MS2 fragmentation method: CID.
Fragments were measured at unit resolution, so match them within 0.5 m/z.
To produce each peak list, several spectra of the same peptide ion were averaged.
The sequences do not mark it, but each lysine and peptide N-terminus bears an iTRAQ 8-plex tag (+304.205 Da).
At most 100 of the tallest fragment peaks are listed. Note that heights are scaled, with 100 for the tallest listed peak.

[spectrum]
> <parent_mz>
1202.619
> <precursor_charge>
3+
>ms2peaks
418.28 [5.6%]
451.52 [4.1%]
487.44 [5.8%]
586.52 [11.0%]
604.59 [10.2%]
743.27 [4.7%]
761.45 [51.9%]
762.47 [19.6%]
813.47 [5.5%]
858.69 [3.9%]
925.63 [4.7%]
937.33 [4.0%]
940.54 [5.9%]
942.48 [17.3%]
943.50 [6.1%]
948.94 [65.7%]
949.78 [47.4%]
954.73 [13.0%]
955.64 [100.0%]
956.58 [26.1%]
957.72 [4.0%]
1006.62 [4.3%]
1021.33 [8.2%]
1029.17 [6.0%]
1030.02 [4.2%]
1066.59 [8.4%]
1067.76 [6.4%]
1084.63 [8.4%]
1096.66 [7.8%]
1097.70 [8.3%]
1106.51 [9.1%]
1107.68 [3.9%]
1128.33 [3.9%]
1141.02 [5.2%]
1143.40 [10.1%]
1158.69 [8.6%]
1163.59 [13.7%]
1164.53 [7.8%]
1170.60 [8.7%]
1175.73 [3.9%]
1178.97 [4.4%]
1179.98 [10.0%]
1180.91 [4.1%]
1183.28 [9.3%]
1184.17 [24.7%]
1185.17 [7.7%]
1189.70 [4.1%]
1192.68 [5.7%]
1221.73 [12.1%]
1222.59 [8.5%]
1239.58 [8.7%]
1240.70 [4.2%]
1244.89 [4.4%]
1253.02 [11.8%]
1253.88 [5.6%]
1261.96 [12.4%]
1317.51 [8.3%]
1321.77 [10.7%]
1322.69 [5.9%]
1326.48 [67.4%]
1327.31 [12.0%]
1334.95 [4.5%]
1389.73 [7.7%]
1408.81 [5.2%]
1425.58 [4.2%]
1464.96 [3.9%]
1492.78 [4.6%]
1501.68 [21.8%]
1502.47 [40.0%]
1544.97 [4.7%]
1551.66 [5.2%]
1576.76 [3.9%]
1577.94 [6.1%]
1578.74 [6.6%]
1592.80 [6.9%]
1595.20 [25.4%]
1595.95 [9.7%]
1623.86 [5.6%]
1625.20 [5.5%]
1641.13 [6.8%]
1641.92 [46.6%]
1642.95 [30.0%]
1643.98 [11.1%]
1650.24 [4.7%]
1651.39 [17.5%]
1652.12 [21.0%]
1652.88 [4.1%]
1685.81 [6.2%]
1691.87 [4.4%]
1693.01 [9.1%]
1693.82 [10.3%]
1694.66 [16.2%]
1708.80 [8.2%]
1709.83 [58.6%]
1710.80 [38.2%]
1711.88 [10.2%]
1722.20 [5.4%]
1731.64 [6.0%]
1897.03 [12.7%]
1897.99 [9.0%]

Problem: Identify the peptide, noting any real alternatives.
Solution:
  LSVPENTLYSWDPNSTYIHEPPYFK (0.99)

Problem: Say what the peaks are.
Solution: b1 418.28 | b2-18 487.44 | b3-18 586.52 | b3 604.59 | y3 761.45 | y3 M+1 762.47 | y4 858.69 | y13^2+ 948.94 | y5 955.64 | y5 M+1 956.58 | y14^2+ 1006.62 | y6-18 1066.59 | y6-18 M+1 1067.76 | y6 1084.63 | y16^2+ 1143.40 | b8 1158.69 | b18-18^2+ 1184.17 | y7 1221.73 | y7 M+1 1222.59 | b19^2+ 1261.96 | b9 1321.77 | b20^2+ 1326.48 | b10 1408.81 | y22-18^2+ 1492.78 | y22^2+ 1501.68 | b11-17 1577.94 | y24^2+ 1595.20 | y11 1685.81 | b12-18 1691.87 | b12 1709.83 | b12 M+1 1710.80 | y13 1897.03 | y13 M+1 1897.99

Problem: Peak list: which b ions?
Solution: b1, b3, b8, b9, b10, b12, b19 and b20.